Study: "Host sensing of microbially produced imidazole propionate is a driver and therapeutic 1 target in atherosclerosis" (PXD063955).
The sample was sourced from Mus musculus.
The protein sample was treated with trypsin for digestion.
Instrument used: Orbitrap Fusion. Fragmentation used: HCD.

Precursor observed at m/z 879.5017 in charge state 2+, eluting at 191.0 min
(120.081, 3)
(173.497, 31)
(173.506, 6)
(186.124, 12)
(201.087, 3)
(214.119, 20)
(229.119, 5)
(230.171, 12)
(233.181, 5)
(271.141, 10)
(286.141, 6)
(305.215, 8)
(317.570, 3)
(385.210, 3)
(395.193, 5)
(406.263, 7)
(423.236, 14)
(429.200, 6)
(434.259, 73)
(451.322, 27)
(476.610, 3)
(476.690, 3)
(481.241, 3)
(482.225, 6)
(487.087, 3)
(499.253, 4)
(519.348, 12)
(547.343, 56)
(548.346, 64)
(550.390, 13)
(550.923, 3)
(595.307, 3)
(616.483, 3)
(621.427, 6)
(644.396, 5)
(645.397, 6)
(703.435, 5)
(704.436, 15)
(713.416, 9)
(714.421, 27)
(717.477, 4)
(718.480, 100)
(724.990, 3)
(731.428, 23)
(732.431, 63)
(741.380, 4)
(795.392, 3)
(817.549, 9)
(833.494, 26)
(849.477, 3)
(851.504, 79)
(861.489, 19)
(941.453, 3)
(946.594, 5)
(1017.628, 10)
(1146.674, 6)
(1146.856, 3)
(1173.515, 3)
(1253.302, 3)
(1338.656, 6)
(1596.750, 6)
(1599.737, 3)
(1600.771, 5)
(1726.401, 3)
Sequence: NVGLDIEAEVPAVK[TMTpro]
Chance of being right: 99%
Modifications: a TMTpro tag on K14
Precursor error: -0.4 ppm
Share of listed intensity explained: 30%
Bond coverage: 11 of 13
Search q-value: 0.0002
Precursor neutral mass: 1756.989 Da
Residues the ladder does not order: N1-V2, L4-D5
Peak identities:
* 186.124 = a2
* 214.119 = b2
* 271.141 = b3
* 286.141 = internal GLD
* 305.215 = intact tag
* 385.210 = internal VGLD
* 429.200 = internal DIEA
* 451.322 = y1
* 481.241 = b5-H2O
* 482.225 = b5-NH3
* 499.253 = b5
* 550.390 = y2
* 595.307 = b6-NH3
* 621.427 = y3
* 718.480 = y4
* 741.380 = b7
* 795.392 = b8-NH3
* 817.549 = y5
* 941.453 = b9
* 946.594 = y6
* 1017.628 = y7
* 1146.674 = y8